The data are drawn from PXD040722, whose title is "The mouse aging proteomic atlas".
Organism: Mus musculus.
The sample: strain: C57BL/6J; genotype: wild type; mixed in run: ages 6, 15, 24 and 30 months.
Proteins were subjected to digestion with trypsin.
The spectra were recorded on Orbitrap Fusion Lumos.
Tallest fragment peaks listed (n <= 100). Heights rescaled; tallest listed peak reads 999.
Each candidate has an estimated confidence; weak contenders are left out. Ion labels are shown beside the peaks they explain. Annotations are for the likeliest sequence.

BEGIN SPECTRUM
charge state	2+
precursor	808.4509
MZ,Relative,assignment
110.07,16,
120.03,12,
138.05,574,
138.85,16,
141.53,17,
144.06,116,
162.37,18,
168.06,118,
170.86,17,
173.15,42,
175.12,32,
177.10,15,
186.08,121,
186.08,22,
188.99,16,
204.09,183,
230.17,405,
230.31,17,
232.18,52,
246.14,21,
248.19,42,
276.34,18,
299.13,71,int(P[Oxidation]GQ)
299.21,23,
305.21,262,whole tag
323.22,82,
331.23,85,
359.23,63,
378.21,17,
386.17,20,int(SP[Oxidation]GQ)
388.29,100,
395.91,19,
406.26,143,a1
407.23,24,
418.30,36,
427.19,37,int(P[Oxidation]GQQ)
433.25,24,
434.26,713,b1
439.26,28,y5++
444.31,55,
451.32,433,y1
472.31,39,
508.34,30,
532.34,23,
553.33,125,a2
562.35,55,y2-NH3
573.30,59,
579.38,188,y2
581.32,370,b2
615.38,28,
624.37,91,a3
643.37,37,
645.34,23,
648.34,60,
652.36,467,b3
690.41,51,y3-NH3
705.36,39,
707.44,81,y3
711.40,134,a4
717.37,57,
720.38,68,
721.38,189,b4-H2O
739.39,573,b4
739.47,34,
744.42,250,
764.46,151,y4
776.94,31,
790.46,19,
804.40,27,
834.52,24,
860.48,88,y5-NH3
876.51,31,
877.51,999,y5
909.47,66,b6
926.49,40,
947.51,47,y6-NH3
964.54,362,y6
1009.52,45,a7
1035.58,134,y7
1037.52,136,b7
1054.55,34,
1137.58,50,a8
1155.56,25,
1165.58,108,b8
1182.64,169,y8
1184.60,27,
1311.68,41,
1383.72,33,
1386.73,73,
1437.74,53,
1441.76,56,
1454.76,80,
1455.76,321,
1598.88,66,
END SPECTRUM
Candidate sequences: {"[TMTpro]-EFASP[Oxidation]GQQK[TMTpro]": "90%"}
PTMs: a TMTpro tag on the N-terminus, oxidation on P5 and a TMTpro tag on K9 | Elemental formula: C59[13C]14H116N14[15N]4O22 | Calculated monoisotopic mass: 1614.8863 Da | Precursor mass error: +0.6 ppm | Protein: Voltage-gated monoatomic cation channel TMEM109 (Tmem109, Q3UBX0) | Location: 38-46 | Precursor neutral mass: 1614.887 Da | Order not fixed by the main ion series: none